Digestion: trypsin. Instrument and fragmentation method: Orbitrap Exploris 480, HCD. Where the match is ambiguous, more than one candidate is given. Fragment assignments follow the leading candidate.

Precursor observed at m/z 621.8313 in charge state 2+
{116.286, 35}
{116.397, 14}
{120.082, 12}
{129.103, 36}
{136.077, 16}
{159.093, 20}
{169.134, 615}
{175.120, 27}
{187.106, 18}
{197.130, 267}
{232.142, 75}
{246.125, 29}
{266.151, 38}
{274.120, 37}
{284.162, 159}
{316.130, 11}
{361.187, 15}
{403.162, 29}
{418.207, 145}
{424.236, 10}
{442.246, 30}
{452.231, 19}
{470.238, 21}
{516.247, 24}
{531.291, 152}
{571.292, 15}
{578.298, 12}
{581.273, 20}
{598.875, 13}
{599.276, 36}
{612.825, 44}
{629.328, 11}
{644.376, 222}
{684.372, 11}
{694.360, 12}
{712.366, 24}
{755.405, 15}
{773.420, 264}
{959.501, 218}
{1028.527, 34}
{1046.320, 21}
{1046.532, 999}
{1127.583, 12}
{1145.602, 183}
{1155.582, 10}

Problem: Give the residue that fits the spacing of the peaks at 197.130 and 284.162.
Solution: Between the peaks lies a gap of 87.032, matching serine (S), for which the residue mass is 87.032.

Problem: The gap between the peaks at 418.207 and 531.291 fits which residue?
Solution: Gap of 113.084 observed, consistent with residue mass 113.084 for leucine or isoleucine (L/I).

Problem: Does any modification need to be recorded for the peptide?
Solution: Negative.

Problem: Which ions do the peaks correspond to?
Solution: immonium W at 159.093, a2 at 169.134, y1 at 175.120, b2 at 197.130, y2 at 232.142, SW-CO internal at 246.125, y5++ at 266.151, SW internal at 274.120, b3 at 284.162, WE internal at 316.130, y3 at 361.187, SWE internal at 403.162, y4 at 418.207, a4 at 442.246, b4-H2O at 452.231, b4 at 470.238, SWEL internal at 516.247, y5 at 531.291, b5-H2O at 581.273, precursor-H2O++ at 612.825, y6 at 644.376, a6 at 684.372, b6-H2O at 694.360, b6 at 712.366, y7-H2O at 755.405, y7 at 773.420, y8 at 959.501, y9-H2O at 1028.527, y9 at 1046.532, y10-H2O at 1127.583, y10 at 1145.602

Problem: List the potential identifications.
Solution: PVSWELLGEGR
Estimated probability: 99%

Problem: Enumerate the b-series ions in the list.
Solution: b2, b3, b4 and b6.

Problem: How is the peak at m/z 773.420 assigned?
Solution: Ion: y7. m/z: 773.420. Corresponds to the last 7 residues (ELLGEGR), charge 1+.

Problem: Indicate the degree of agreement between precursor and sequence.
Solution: The mass error is +6.1 ppm, as the calculated m/z is 621.8275.